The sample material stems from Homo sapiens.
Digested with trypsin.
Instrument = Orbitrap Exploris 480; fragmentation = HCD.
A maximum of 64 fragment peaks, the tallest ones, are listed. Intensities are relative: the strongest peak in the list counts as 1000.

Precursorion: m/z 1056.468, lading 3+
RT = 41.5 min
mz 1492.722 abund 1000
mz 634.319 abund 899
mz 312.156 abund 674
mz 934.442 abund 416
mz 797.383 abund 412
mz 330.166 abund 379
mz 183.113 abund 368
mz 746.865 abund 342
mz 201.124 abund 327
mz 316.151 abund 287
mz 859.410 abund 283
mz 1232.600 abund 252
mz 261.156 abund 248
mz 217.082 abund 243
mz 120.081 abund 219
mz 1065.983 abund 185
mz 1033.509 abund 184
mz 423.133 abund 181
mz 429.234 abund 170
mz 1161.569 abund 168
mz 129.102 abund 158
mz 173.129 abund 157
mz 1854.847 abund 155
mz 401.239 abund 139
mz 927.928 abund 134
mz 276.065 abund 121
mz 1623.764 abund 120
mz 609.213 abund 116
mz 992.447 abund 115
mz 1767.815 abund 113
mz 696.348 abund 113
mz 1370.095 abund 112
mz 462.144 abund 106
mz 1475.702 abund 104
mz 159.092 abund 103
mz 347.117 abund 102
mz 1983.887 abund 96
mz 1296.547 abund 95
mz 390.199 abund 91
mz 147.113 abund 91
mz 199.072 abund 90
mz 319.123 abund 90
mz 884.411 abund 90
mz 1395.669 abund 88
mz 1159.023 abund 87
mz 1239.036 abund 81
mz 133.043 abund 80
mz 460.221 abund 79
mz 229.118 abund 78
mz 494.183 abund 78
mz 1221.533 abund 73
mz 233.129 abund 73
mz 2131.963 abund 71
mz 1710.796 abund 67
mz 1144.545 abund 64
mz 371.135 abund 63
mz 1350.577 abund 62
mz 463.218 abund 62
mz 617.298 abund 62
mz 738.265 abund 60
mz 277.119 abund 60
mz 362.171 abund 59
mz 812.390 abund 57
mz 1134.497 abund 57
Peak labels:
147.113 y1 +K
261.156 y2 +N
390.199 y3 +E
634.319 y5 +PF
797.383 y6 +Y
934.442 y7 +H
1033.509 y8 +V
1161.569 y9 +Q
1232.600 y10 +A
1395.669 y11 +Y
1492.722 y12 +P
746.865 y12 2+
1623.764 y13 +M
812.390 y13 2+
1710.796 y14 +S
1767.815 y15 +G
884.411 y15 2+
1854.847 y16 +S
927.928 y16 2+
1983.887 y17 +E
992.447 y17 2+
1065.983 y18 2+ +F
1159.023 y19 2+ +W
1239.036 y20 2+ +C(cam)
1296.547 y21 2+ +D
1370.095 y22 2+ +F
201.124 b2 +IS
330.166 b3 +E
429.234 b4 +V
129.102 y1-H2O
617.298 y5-NH3
1144.545 y9-NH3
1475.702 y12-NH3
183.113 b2-H2O
312.156 b3-H2O
173.129 a2
401.239 a4
199.072 internal SE-H2O
217.082 internal SE
229.118 internal EV
276.065 internal DC(cam)
277.119 internal FE
316.151 internal SEV
319.123 internal C(cam)W-CO
347.117 internal C(cam)W
362.171 internal VFD
423.133 internal FDC(cam)
460.221 internal PYAQ
462.144 internal DC(cam)W
463.218 internal SEVF
494.183 internal C(cam)WF
609.213 internal FDC(cam)W
696.348 internal PYAQVH
120.081 immonium F
133.043 immonium C(cam)
159.092 immonium W
Best candidate: ISEVFDC(cam)WFESGSMPYAQVHYPFENK
Conf.: 99%
Runners-up: nothing close
Elemental formula: C146H199N33O43S2 | Calculated mass: 3166.3841 Da | Intensity explained: 93% | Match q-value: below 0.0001 | Source protein: Isoleucine--tRNA ligase, cytoplasmic (IARS1, P41252) | Position in protein: 520-545 | Protein's organism: Homo sapiens